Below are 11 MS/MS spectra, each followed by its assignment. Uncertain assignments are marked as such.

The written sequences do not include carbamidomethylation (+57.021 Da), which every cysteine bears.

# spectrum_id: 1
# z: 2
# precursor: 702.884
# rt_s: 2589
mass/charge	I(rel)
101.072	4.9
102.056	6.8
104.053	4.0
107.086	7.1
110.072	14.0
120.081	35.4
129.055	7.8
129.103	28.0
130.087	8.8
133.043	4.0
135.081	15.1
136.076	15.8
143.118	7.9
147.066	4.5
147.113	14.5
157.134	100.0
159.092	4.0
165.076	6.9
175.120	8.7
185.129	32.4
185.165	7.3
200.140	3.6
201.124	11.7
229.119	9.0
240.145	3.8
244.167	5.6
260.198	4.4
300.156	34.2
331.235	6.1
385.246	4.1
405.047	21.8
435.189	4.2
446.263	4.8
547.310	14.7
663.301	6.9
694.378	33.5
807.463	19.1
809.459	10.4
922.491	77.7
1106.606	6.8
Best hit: [+42.0106]-QKAIDLFTDAIK (probable, 90%)
PTMs: acetylation on the N-terminus; Formula: C64H105N15O20; Calculated monoisotopic mass: 1403.7660 Da; Explained intensity: 48%
What each peak is: 101.072 (Q immonium), 120.081 (F immonium), 129.103 (y1-H2O), 130.087 (y1-NH3), 147.113 (y1), 260.198 (y2), 300.156 (internal AID), 331.235 (y3), 435.189 (internal FTDA), 446.263 (y4), 547.310 (y5), 694.378 (y6), 807.463 (y7), 922.491 (y8), 1106.606 (y10)

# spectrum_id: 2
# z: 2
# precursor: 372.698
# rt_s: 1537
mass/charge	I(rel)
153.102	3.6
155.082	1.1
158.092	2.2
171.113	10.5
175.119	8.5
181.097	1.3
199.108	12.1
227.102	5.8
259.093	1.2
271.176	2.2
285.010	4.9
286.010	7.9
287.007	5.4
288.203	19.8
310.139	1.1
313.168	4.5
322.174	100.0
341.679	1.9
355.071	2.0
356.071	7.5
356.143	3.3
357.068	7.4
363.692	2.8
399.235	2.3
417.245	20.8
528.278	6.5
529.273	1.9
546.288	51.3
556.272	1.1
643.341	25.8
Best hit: TPEELR (uncertain, 50%) or TPEEIR (uncertain, 50%)
The sequence fits with Ile and with Leu.
What each peak is (best match): 158.092 (y1-NH3), 171.113 (a2), 175.119 (y1), 181.097 (b2-H2O), 199.108 (b2), 227.102 (internal PE), 259.093 (internal EE), 271.176 (y2-NH3), 288.203 (y2), 310.139 (b3-H2O), 313.168 (y5-H2O^2+), 322.174 (y5^2+), 356.143 (internal PEE), 363.692 (prec-H2O^2+), 399.235 (y3-H2O), 417.245 (y3), 528.278 (y4-H2O), 546.288 (y4), 643.341 (y5)

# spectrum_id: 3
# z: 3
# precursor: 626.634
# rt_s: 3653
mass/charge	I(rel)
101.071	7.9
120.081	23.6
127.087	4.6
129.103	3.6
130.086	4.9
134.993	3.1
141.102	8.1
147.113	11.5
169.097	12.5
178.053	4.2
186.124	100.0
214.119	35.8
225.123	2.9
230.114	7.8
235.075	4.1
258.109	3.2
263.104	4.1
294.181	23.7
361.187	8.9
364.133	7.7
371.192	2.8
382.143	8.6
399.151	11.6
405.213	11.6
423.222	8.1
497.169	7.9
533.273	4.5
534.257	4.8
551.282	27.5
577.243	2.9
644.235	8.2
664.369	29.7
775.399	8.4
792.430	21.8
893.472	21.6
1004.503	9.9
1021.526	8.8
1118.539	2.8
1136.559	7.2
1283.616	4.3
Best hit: [+43.0058]-SVFSMFDQTQIQEFK (secure, 99%)
PTMs: carbamylation on the N-terminus; Formula: C84H124N20O27S; Calculated monoisotopic mass: 1876.8666 Da; Explained intensity: 54%; Taxon: Homo sapiens
What each peak is: 101.071 (Q immonium), 120.081 (F immonium), 129.103 (y1-H2O), 130.086 (y1-NH3), 147.113 (y1), 230.114 (b2), 258.109 (internal QE), 263.104 (internal FD), 294.181 (y2), 371.192 (internal IQE), 405.213 (y3-H2O), 423.222 (y3), 533.273 (y4-H2O), 534.257 (y4-NH3), 551.282 (y4), 577.243 (b5-H2O), 664.369 (y5), 775.399 (y6-NH3), 792.430 (y6), 893.472 (y7), 1004.503 (y8-NH3), 1021.526 (y8), 1118.539 (y9-H2O), 1136.559 (y9), 1283.616 (y10)

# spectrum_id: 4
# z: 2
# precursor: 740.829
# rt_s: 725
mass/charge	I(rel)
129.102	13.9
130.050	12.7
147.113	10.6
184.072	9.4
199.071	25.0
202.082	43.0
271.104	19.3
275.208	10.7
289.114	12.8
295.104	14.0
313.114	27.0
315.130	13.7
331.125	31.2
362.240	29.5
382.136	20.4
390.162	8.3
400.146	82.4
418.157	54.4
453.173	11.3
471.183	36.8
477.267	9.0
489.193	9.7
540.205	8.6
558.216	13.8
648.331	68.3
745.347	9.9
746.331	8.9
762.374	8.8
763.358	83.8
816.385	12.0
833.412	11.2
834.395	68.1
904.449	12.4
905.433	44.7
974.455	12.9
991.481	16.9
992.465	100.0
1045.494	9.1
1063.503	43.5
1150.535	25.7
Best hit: [+43.0058]-SSNSASAANGNDSKK (probable, 90%)
PTMs: carbamylation on the N-terminus; Formula: C55H93N21O27; Calculated monoisotopic mass: 1479.6550 Da; Explained intensity: 25%; Taxon: Homo sapiens
What each peak is: 129.102 (y1-H2O), 147.113 (y1), 271.104 (internal SNS-H2O), 275.208 (y2), 289.114 (internal SNS), 362.240 (y3), 477.267 (y4), 648.331 (y6), 745.347 (y7-NH3), 762.374 (y7), 816.385 (y8-NH3), 833.412 (y8), 904.449 (y9), 974.455 (y10-NH3), 991.481 (y10), 1045.494 (y11-NH3)

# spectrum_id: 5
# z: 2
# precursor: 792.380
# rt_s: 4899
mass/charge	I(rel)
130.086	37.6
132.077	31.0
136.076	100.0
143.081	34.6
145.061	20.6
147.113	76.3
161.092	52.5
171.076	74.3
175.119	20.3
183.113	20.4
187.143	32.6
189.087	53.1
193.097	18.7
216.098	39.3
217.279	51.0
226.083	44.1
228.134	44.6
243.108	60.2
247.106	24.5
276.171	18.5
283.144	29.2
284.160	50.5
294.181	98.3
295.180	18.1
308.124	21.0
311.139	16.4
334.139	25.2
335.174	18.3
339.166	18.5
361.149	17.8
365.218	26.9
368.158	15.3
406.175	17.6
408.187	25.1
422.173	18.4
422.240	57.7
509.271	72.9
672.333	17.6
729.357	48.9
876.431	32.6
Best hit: STLNQYFGYSGAFK isolated at M+1 (probable, 90%)
PTMs: none; Formula: C74H103N17O22; Calculated monoisotopic mass: 1581.7464 Da; Explained intensity: 72%; Taxon: Homo sapiens
What each peak is: 130.086 (y1-NH3), 136.076 (Y immonium), 145.061 (internal SG), 147.113 (y1), 161.092 (a2), 171.076 (b2-H2O), 189.087 (b2), 216.098 (internal SGA), 228.134 (internal LN), 243.108 (internal NQ), 276.171 (y2-H2O), 283.144 (internal YF-CO), 284.160 (b3-H2O), 294.181 (y2), 308.124 (internal GYS), 311.139 (internal YF), 365.218 (y3), 368.158 (internal YFG), 406.175 (internal NQY), 422.240 (y4), 509.271 (y5), 672.333 (y6), 729.357 (y7), 876.431 (y8)

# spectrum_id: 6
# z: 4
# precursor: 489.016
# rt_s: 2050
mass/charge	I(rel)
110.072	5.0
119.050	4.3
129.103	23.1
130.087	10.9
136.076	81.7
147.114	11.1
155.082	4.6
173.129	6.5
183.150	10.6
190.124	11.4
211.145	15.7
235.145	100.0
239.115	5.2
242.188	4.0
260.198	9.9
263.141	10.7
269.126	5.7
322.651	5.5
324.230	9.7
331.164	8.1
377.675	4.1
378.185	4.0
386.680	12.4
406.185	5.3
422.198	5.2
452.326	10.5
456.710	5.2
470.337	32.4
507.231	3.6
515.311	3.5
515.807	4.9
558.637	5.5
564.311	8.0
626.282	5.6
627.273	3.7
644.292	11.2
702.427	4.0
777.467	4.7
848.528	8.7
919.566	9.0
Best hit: YVPGNHTHQASYKPLLK (probable, 90%)
PTMs: none; Formula: C90H137N25O24; Calculated monoisotopic mass: 1952.0268 Da; Explained intensity: 82%; Taxon: Homo sapiens
What each peak is: 110.072 (H immonium), 129.103 (y1-H2O), 130.087 (y1-NH3), 136.076 (Y immonium), 147.114 (y1), 155.082 (internal PG), 183.150 (internal PL-CO), 211.145 (internal PL), 235.145 (a2), 239.115 (internal HT), 242.188 (y2-H2O), 260.198 (y2), 263.141 (b2), 269.126 (internal PGN), 324.230 (internal PLL), 406.185 (internal PGNH), 452.326 (y4-H2O), 470.337 (y4), 507.231 (internal PGNHT), 515.311 (y9-H2O^2+), 515.807 (y9-NH3^2+), 564.311 (y15^3+), 644.292 (internal PGNHTH), 848.528 (y7), 919.566 (y8)

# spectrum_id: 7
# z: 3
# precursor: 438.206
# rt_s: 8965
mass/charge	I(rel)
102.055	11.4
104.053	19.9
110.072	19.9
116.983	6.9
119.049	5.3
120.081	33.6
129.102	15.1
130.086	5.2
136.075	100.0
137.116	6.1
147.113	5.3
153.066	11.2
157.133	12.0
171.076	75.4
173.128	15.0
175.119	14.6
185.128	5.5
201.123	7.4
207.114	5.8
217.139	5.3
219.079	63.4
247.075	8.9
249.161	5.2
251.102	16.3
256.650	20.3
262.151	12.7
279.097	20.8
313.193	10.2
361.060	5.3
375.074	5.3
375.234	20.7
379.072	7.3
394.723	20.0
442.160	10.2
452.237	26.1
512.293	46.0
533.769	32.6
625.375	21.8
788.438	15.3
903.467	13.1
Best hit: DMYDYLHLSR (secure, 99%)
PTMs: none; Formula: C58H85N15O18S; Calculated monoisotopic mass: 1311.5918 Da; Explained intensity: 70%; Taxon: Homo sapiens
What each peak is: 104.053 (M immonium), 110.072 (H immonium), 136.075 (Y immonium), 173.128 (internal LS-CO), 175.119 (y1), 201.123 (internal LS), 219.079 (a2), 247.075 (b2), 251.102 (internal YD-CO), 256.650 (y4^2+), 262.151 (y2), 279.097 (internal YD), 313.193 (y5^2+), 375.234 (y3), 394.723 (y6^2+), 442.160 (internal YDY), 452.237 (y7^2+), 512.293 (y4), 533.769 (y8^2+), 625.375 (y5), 788.438 (y6), 903.467 (y7)

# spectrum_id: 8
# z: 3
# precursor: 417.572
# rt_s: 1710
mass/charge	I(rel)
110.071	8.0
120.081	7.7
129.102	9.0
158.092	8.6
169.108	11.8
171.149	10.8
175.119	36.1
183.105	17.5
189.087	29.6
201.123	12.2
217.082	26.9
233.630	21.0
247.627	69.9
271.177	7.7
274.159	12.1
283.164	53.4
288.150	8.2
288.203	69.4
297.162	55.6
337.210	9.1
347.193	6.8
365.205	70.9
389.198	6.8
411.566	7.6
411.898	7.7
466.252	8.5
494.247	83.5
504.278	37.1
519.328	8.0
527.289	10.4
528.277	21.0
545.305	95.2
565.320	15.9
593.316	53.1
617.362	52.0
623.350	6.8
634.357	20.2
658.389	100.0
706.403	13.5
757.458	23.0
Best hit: RAHEVLQELR (secure, 99%)
PTMs: none; Formula: C53H91N19O16; Calculated monoisotopic mass: 1249.6891 Da; Explained intensity: 71%; Taxon: Homo sapiens
What each peak is: 110.071 (H immonium), 158.092 (y1-NH3), 175.119 (y1), 183.105 (b3^2+), 247.627 (b4^2+), 271.177 (y2-NH3), 288.203 (y2), 297.162 (b5^2+), 337.210 (a3), 347.193 (b3-H2O), 365.205 (b3), 411.566 (prec-H2O^3+), 411.898 (prec-NH3^3+), 466.252 (a4), 494.247 (b4), 527.289 (y4-H2O), 528.277 (y4-NH3), 545.305 (y4), 565.320 (a5), 593.316 (b5), 658.389 (y5), 706.403 (b6), 757.458 (y6)

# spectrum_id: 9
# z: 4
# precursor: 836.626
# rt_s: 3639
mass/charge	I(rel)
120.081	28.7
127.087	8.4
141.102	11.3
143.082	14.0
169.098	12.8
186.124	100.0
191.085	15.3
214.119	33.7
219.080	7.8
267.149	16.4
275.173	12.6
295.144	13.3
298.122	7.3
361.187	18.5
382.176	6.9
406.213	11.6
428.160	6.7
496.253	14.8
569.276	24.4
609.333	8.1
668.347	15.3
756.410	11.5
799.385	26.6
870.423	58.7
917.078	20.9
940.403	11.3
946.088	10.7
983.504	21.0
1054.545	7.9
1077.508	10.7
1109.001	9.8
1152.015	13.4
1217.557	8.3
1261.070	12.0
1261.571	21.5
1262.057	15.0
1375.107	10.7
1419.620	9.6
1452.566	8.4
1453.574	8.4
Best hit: NVFFSPMSMSCALAMVYMGAKGNTAAQM[+15.9949]AQI (outside chance, 20%) or NVFFSPMSMSCALAMVYM[+15.9949]GAKGNTAAQMAQI (outside chance, 10%) or NVFFSPMSMSCALAM[+15.9949]VYMGAKGNTAAQMAQI (outside chance, 10%) or NVFFSPMSM[+15.9949]SCALAMVYMGAKGNTAAQMAQI (outside chance, 10%)
Positional isomers that this scan does not fully resolve.
What each peak is (best match): 120.081 (F immonium), 186.124 (a2), 214.119 (b2), 361.187 (b3), 382.176 (internal FFS), 1217.557 (y23^2+), 1261.070 (y24^2+), 1261.571 (y24^2+ iso1), 1375.107 (y26^2+)

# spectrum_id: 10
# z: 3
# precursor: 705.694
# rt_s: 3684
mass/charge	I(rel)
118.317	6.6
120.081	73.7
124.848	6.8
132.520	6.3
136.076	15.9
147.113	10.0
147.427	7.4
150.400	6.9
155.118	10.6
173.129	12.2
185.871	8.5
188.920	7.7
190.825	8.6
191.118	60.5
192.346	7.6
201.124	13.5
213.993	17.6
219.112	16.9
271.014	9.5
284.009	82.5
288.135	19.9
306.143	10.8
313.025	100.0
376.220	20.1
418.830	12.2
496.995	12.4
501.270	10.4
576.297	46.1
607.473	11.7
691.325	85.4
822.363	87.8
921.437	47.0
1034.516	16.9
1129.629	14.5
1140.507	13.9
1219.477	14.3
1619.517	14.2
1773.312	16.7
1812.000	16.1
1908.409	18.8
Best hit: AFSLIEGYISIVMDAETQK (secure, 99%)
PTMs: none; Formula: C95H151N21O31S; Calculated monoisotopic mass: 2114.0606 Da; Explained intensity: 55%; Taxon: Homo sapiens
What each peak is: 120.081 (F immonium), 136.076 (Y immonium), 147.113 (y1), 173.129 (internal SL-CO), 191.118 (a2), 201.124 (internal SL), 219.112 (b2), 288.135 (b3-H2O), 306.143 (b3), 376.220 (y3), 576.297 (y5), 691.325 (y6), 822.363 (y7), 921.437 (y8), 1034.516 (y9)

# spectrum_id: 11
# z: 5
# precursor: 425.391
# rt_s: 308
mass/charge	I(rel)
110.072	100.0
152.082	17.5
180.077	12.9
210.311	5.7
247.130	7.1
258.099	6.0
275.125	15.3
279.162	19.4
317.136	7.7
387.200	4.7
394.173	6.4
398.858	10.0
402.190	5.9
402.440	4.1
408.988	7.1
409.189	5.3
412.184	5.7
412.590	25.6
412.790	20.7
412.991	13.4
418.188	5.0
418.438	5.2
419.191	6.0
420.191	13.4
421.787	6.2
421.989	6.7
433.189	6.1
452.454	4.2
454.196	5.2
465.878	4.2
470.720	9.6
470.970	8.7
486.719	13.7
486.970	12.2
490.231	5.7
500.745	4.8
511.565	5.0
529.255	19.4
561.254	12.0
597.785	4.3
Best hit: [+42.0106]-HHHHHHHHHHRHSSSH (probable, 90%)
PTMs: acetylation on the N-terminus; Formula: C89H115N43O21; Calculated monoisotopic mass: 2121.9253 Da; Explained intensity: 49%; Taxon: Homo sapiens
What each peak is: 110.072 (H immonium), 152.082 (a1), 180.077 (b1), 247.130 (internal HH-CO), 275.125 (internal HH), 317.136 (b2), 412.184 (internal HHH), 420.191 (y10^3+), 421.787 (prec-H2O^5+), 421.989 (prec-NH3^5+), 433.189 (b6^2+), 454.196 (b3), 465.878 (y11^3+), 511.565 (y12^3+), 561.254 (y9^2+)

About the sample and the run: Origin (species): Homo sapiens. Ion dissociation was performed by HCD.